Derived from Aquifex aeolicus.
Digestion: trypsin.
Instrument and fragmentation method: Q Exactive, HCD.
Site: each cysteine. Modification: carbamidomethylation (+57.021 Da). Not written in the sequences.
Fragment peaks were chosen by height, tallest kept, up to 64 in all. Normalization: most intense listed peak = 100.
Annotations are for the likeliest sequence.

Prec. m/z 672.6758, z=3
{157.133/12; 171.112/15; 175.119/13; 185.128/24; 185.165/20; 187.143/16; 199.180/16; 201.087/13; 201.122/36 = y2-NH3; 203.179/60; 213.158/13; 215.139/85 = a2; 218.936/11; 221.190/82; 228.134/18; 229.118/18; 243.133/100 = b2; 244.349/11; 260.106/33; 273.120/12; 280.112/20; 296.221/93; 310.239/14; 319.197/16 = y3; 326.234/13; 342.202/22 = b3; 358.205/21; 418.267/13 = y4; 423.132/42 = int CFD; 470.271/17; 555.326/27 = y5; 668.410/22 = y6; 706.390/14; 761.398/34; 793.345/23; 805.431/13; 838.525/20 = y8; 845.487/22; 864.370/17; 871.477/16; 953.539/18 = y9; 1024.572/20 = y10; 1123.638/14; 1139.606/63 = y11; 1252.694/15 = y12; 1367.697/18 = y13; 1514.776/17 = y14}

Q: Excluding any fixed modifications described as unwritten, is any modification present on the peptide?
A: Negative.

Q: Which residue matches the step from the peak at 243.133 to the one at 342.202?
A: Gap 99.069: valine (V), residue mass 99.068.

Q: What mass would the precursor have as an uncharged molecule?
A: 2015.006 Da. Working: subtract the proton mass 1.00728 from the m/z, then multiply by 3.

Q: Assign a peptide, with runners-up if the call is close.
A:
1) IEVCFDIDADGILHVTAK (0.99)